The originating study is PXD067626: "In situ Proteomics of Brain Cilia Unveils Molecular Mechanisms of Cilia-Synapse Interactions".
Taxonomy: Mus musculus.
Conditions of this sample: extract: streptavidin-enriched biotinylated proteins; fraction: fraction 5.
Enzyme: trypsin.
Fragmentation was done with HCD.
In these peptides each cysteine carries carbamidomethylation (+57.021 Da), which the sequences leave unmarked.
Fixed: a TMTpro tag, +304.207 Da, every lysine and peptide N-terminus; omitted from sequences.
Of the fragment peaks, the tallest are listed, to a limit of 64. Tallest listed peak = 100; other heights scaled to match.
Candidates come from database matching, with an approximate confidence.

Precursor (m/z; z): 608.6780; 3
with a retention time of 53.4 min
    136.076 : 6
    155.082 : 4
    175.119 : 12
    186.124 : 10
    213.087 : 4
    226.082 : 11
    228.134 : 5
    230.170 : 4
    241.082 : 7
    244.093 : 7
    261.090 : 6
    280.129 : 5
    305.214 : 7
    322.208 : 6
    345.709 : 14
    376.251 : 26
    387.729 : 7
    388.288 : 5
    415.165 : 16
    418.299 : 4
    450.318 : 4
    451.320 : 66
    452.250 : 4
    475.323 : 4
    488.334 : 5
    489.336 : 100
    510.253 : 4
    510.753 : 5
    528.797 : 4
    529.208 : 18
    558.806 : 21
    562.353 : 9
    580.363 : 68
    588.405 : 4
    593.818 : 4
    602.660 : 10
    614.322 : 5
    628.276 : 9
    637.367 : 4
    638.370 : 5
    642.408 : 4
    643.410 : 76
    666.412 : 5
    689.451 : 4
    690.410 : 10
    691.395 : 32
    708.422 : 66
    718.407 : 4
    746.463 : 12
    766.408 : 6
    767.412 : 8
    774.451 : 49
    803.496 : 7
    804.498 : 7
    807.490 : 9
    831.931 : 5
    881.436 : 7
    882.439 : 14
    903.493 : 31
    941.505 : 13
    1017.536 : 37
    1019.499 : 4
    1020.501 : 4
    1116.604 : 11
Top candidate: ALPGMENVQEK 0.99
Molecular formula: C67[13C]14H136N16[15N]4O24S
Precursor mass error: +0.7 ppm
Share of listed intensity explained: 73%
From protein: Ras-related protein Rab-6B (Rab6b, P61294)
Position in protein: 173-183
Taxon: Mus musculus
Precursor neutral mass: 1823.012 Da
Termini: one end was not made by the enzyme
Ions assigned:
155.082,internal PG
226.082,internal EN-H2O
228.134,internal VQ
244.093,internal EN
261.090,internal ME
305.214,whole tag
345.709,y3-H2O²⁺
376.251,b1
415.165,internal PGME
451.320,y1
489.336,b2
529.208,internal PGMEN
562.353,y2-H2O
580.363,y2
628.276,internal PGMENV
643.410,b4
690.410,y3-H2O
691.395,y3-NH3
708.422,y3
774.451,b5
807.490,y4
903.493,b6
1017.536,b7
1116.604,b8